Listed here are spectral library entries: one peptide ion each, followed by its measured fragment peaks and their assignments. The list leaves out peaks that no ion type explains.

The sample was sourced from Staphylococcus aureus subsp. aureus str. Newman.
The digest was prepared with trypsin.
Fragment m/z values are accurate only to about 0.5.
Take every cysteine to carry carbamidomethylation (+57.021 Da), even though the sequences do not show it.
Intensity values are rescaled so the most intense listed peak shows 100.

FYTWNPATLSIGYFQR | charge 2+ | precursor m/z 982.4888
peak_mz: 450.33 y: 9 ion: y_3
peak_mz: 613.31 y: 5 ion: y_4
peak_mz: 670.46 y: 35 ion: y_5
peak_mz: 694.40 y: 9 ion: b_5-H2O
peak_mz: 712.18 y: 16 ion: b_5
peak_mz: 776.86 y: 4 ion: y_13^2
peak_mz: 783.48 y: 10 ion: y_6
peak_mz: 818.71 y: 6 ion: y_14-H2O^2
peak_mz: 870.50 y: 54 ion: y_7
peak_mz: 1076.49 y: 15 ion: b_9-H2O
peak_mz: 1084.68 y: 15 ion: y_9
peak_mz: 1094.59 y: 9 ion: b_9
peak_mz: 1234.85 y: 5 ion: y_11-H2O
peak_mz: 1252.70 y: 100 ion: y_11
peak_mz: 1276.73 y: 7 ion: b_11-H2O
peak_mz: 1366.84 y: 17 ion: y_12
Probability correct: 99%